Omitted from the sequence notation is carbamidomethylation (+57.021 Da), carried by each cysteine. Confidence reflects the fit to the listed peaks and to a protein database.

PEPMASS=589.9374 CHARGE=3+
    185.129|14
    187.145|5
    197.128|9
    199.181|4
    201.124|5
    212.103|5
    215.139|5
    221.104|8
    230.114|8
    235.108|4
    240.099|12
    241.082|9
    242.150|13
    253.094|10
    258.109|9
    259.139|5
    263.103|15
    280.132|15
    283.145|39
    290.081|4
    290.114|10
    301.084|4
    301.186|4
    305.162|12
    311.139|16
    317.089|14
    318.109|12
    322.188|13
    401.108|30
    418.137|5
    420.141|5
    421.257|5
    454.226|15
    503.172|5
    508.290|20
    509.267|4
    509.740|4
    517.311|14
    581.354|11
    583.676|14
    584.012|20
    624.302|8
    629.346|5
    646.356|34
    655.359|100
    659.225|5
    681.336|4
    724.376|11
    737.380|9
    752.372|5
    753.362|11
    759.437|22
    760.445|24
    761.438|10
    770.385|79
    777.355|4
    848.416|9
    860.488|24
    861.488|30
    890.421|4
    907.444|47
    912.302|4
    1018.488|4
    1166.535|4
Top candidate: ALQECMQHN[Deamidated]FSVFR
Match probability: 99%
Mass error: +2.0 ppm; Backbone bonds with an ion: 8 of 13; Precursor neutral mass: 1766.790 Da; Residues the ladder does not order: A1-L2, Q3-C5, M6-Q7, F13-R14
What each peak is:
185.129 → b(2)
305.162 → y(2)-NH3
322.188 → y(2)
418.137 → internal QEC
420.141 → internal CMQ
421.257 → y(3)
454.226 → y(7)++
508.290 → y(4)
509.740 → y(8)-NH3++
655.359 → y(5)
752.372 → y(6)-H2O
753.362 → y(6)-NH3
770.385 → y(6)
890.421 → y(7)-NH3
907.444 → y(7)
1166.535 → y(9)

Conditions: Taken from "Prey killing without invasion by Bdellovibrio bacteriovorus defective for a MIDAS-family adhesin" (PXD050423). Sample details: organism: Escherichia coli prey with Bdellovibrio bacteriovorus predator; strain: B. bacteriovorus HD100 Δbd0875 on E. coli S17-1; material: empty bdelloplasts enriched by Percoll gradient; genotype: predator deletion of bd0875 (MIDAS adhesin). The sample was digested using trypsin. The fragmentation method was HCD, and the measurements were made on Q Exactive.